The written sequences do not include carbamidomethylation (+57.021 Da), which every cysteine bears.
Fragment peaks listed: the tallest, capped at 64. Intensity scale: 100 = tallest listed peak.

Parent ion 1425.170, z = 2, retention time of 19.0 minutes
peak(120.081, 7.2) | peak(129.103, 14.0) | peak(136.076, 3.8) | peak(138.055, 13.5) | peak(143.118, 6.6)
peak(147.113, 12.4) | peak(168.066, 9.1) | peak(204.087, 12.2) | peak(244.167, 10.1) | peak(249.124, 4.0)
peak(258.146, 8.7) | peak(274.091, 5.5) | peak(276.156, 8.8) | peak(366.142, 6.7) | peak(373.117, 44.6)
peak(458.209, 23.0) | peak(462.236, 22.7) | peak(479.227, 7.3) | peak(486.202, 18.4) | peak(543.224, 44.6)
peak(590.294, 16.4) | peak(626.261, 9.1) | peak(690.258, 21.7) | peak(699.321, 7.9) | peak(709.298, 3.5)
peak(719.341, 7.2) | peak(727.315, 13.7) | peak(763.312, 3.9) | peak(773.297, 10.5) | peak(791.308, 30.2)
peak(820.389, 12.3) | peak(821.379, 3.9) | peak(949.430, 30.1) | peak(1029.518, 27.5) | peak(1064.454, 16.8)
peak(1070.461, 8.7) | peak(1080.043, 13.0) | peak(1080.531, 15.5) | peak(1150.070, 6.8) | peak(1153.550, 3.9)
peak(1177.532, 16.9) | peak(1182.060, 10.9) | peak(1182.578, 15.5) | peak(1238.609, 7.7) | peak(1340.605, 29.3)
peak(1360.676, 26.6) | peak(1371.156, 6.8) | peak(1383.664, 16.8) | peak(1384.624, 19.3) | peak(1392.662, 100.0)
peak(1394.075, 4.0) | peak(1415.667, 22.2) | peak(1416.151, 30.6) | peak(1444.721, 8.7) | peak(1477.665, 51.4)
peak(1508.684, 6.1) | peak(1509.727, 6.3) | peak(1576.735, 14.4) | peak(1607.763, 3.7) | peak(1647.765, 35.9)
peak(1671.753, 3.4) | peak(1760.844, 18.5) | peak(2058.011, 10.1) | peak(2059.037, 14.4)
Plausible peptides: {"QNMIGM[+15.9949]TPTVIAVHYLDETEQWEK": 0.60, "QNM[+15.9949]IGMTPTVIAVHYLDETEQWEK": 0.30}
Protein match: Complement C3 (C3, P01024)
Residues: 1013-1036
Protein's organism: Homo sapiens
Fragment matches for the leading candidate: 129.10 (y1-H2O), 136.08 (Y immonium), 147.11 (y1), 258.15 (y2-H2O), 276.16 (y2), 462.24 (y3), 590.29 (y4), 719.34 (y5), 820.39 (y6), 949.43 (y7), 1029.52 (y17++), 1064.45 (y8), 1080.04 (y18++), 1150.07 (y20-CH4SO++), 1153.55 (y19++), 1177.53 (y9), 1182.06 (y20++), 1238.61 (y21++), 1340.61 (y10), 1477.67 (y11), 1576.74 (y12), 1647.77 (y13), 1760.84 (y14), 2058.01 (y17)

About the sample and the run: Species of origin: Homo sapiens. Fragmented by HCD.